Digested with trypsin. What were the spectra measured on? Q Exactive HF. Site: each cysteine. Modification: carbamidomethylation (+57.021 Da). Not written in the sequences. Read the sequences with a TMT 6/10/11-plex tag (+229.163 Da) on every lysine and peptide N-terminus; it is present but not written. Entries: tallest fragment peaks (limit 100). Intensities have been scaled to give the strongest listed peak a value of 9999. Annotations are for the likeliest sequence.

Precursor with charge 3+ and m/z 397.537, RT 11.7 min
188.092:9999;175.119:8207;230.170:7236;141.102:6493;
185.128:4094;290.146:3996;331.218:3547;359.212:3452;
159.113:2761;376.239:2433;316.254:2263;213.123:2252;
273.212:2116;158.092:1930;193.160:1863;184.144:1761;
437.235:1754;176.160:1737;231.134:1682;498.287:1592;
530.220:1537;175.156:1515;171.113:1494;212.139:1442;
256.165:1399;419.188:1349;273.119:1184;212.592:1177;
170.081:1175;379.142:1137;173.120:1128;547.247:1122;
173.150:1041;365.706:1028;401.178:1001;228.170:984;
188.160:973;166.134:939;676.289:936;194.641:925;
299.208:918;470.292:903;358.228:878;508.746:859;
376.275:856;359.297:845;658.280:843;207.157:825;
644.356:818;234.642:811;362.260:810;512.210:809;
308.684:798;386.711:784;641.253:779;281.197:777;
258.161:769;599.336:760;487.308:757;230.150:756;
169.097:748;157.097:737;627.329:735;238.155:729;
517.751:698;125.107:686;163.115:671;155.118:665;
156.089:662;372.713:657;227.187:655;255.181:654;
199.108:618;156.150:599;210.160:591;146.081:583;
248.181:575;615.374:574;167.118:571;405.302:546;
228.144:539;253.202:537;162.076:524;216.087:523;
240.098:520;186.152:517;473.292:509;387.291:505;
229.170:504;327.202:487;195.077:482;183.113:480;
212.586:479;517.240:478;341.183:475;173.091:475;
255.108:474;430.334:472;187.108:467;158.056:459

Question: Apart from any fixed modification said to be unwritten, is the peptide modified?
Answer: No, none to report.

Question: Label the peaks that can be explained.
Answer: y1 +R at 175.119 | y2 +D at 290.146 | y3 +E at 419.188 | y4 +Q at 547.247 | y5 +E at 676.289 | b1 +E at 359.212 | b2 2+ +R at 258.161 | b3 +E at 644.356 | b4 2+ +Q at 386.711 | b6 2+ +ED at 508.746 | y1-NH3 at 158.092 | y2-NH3 at 273.119 | y3-H2O at 401.178 | y4-NH3 at 530.220 | y5-H2O at 658.280 | b2-NH3 at 498.287 | b3-NH3 at 627.329 | a1 at 331.218 | whole tag at 230.170

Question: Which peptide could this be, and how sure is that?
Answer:
* EREQEDR, 99%

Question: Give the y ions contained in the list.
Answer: y1, y2, y3, y4 and y5.

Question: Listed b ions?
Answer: b1, b2, b3, b4 and b6.